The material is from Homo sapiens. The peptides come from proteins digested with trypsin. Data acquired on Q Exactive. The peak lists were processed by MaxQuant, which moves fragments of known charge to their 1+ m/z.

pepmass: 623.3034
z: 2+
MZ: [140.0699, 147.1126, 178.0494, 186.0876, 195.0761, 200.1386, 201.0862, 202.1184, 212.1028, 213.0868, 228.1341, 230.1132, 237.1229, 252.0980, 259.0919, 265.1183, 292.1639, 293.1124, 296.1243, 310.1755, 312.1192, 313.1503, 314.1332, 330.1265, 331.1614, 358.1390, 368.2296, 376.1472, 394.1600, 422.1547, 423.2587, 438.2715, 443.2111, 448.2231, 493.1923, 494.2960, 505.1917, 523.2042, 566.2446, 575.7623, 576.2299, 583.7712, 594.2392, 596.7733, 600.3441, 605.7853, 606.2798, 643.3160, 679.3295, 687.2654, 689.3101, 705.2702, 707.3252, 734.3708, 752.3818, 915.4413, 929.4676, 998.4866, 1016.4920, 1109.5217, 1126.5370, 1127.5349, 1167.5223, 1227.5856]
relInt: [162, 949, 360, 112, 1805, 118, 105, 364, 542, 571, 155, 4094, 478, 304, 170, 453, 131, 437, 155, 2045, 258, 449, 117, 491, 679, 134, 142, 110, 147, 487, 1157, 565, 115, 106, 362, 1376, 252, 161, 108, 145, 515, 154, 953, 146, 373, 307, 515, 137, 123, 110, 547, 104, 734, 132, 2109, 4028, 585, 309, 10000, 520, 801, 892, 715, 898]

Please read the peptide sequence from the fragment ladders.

The precursor sits at m/z 623.3034 with charge 2+, so the neutral mass is 1244.592 Da.

Start at 19.018 (water plus a proton) and follow the y series from the C-terminus:
y1 147.1126: +128.0948 = K
y2 310.1755: +163.0629 = Y
y3 423.2587: +113.0832 = L/I
y4 494.2960: +71.0373 = A
y6 752.3818: +258.0858 = maybe E + E
y7 915.4413: +163.0595 = Y
y8 1016.4920: +101.0507 = T
From the last y ion up to MH+: 229.11 = tentatively Q + T, order unknown

Series: b; read from: N-terminus; start: a proton (1.007):
b2 230.1132: +229.1059 = tentatively Q + T, order unknown
b3 331.1614: +101.0482 = T

These steps get as far as (229.1059 Da)TY(258.0858 Da)ALYK, leaving the gaps open. Any L could be I.

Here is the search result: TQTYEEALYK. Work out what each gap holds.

- TQ: calculated 229.106, observed 229.1059
- EE: calculated 258.085, observed 258.0858
Total: 1244.592 Da calculated, 1244.592 Da from the precursor.

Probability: 99%
Explained peaks: y1+ at 147.1126, y2+ at 310.1755, y3+ at 423.2587, y4+ at 494.2960, y6+ at 752.3818, y7+ at 915.4413, y8+ at 1016.4920, b2+ at 230.1132, b3+ at 331.1614, y2-H2O+ at 292.1639, y6-H2O+ at 734.3708, y8-H2O+ at 998.4866, y9-H2O+ at 1126.5370, b2-H2O+ at 212.1028, b2-NH3+ at 213.0868, b3-H2O+ at 313.1503, b3-NH3+ at 314.1332, a2+ at 202.1184, int. EA at 201.0862, int. TY-CO at 237.1229, int. EE at 259.0919, int. TY at 265.1183, int. YE at 293.1124, int. EEA-H2O at 312.1192, int. EEA at 330.1265, int. TYE-H2O at 376.1472, int. TYE at 394.1600, int. YEE at 422.1547, int. EEAL at 443.2111, int. YEEA at 493.1923, int. TYEE at 523.2042, y9-H2O+ M+1 at 1127.5349